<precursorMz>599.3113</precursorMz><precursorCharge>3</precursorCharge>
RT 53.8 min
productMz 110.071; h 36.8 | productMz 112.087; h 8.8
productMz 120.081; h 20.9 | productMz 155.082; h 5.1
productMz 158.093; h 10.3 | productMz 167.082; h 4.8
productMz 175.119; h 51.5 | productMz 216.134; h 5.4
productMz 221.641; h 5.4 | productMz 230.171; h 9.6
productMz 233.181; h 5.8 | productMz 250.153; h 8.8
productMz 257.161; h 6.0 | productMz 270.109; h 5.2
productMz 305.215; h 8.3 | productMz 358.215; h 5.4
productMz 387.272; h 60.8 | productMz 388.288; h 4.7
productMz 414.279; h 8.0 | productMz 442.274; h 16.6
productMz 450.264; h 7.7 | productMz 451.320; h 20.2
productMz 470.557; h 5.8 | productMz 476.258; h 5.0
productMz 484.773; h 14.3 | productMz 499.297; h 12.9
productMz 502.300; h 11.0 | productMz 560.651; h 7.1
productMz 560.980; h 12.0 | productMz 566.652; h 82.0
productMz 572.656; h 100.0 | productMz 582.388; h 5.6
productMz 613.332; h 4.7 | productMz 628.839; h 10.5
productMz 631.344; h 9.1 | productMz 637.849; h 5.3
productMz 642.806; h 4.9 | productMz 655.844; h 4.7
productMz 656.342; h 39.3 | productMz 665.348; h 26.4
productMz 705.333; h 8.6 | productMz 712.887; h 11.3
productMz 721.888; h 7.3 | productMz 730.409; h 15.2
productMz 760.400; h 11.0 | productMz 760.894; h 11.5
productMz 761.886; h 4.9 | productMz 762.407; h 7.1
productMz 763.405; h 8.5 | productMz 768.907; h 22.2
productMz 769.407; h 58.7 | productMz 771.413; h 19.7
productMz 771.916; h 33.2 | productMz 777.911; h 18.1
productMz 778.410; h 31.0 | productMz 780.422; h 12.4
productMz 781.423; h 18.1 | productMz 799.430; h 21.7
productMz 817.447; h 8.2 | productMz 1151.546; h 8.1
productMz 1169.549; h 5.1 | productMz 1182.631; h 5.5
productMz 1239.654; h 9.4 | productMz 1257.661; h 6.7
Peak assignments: 175.119 [y1 +R], 387.272 [y3 +LV], 502.300 [y4 +D], 631.344 [y5 +E], 730.409 [y6 +V], 442.274 [b1 +[TMTpro]-H], 221.641 [b1(2+)], 499.297 [b2 +G], 250.153 [b2(2+)], 450.264 [b5(2+) +PFR], 705.333 [b9(2+)], 158.093 [y1-NH3], 257.161 [y2-NH3], 613.332 [y5-H2O], 799.430 [y7-H3PO4], 628.839 [y11-H3PO4(2+)], 484.773 [b6-H3PO4(2+)], 656.342 [b9-H3PO4(2+)], 712.887 [b10-H3PO4(2+)], 414.279 [a1], 566.652 [precursor-H3PO4(3+)], 155.082 [internal-GP], 110.071 [Imm-H], 112.087 [Imm-R-NH3], 120.081 [Imm-F], 305.215 [cleaved tag]
Sequence: [TMTpro]-HGPFRS[Phospho]VEDLVR (prob. 0.99)
Modified residues: a TMTpro tag on the N-terminus and phosphorylation on S6 | Elemental formula: C70[13C]7H124N21[15N]2O24P | Calculated monoisotopic mass: 1794.9103 Da | Error: +1.0 ppm | From protein: Endonuclease/exonuclease/phosphatase family domain-containing protein 1 (EEPD1, Q7L9B9) | Location: 168-179 | Organism: Homo sapiens | Observed mass: 1794.912 Da

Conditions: Organism of origin: Homo sapiens. The proteins were cleaved with trypsin. Acquisition details: instrument Orbitrap Exploris 480, fragmentation HCD.